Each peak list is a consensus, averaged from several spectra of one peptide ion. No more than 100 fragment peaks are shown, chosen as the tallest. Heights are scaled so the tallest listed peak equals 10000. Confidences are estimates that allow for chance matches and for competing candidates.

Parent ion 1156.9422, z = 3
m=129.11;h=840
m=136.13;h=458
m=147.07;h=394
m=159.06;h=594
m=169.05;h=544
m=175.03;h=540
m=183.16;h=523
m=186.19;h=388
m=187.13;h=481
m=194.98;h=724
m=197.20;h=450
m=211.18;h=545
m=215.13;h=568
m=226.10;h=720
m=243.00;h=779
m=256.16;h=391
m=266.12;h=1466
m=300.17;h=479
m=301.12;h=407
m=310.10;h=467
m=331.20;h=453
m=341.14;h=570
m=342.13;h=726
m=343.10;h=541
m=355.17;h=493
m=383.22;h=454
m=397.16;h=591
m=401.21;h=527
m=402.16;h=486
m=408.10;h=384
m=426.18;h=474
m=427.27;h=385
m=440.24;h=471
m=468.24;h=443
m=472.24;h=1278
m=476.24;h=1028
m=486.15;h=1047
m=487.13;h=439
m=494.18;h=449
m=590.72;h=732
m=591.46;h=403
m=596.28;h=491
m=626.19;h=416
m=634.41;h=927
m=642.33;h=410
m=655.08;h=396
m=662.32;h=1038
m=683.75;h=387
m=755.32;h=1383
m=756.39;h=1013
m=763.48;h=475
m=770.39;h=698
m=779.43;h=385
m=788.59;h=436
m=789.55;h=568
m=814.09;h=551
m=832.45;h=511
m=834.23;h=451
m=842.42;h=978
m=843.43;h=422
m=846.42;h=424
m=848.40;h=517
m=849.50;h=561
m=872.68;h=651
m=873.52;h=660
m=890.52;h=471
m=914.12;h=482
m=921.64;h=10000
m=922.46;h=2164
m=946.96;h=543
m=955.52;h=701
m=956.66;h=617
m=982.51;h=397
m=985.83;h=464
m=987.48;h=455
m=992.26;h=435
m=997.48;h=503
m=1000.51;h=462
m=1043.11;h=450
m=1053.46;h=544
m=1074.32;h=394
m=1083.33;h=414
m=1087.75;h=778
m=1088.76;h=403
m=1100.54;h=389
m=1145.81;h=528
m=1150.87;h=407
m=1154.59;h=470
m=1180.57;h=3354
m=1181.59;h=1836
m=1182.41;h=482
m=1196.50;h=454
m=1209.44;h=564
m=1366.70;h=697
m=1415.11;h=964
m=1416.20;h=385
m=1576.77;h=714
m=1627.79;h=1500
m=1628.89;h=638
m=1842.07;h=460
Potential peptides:
1) KVLSPAPSSDASSNNATPPAPLWPQLSPAGQAALK (0.99)
Modified residues: none | Formula: C154H246N42O49 | Backbone bonds with an ion: 14 of 34 | Order not fixed by the main ion series: K1-L3, S4-A6, P7-D10, S12-T17, P18-A20, P21-L22, P24-Q25, P28-G30, Q31-A32, A33-L34
Peak labels: 147.07 (y1), 331.20 (y3), 266.12 (y5^2), 755.32 (y8), 842.42 (y9), 955.52 (y10), 1180.57 (y12), 1366.70 (y13), 1576.77 (y15), 1842.07 (y18), 921.64 (y18^2), 341.14 (b3), 596.28 (b6), 982.51 (b10), 1053.46 (b11), 1627.79 (b17), 946.96 (b20^2), 129.11 (y1-H2O), 211.18 (b2-NH3), 849.50 (b9-H2O), 662.32 (b14-H2O^2), 159.06 (imm. W), 843.43 (y9 M+1), 1181.59 (y12 M+1), 1628.89 (b17 M+1)

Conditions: The sample originates from Zea mays. The peptide ions were fragmented by HCD. Fragments were measured at unit resolution, so match them within 0.5 m/z.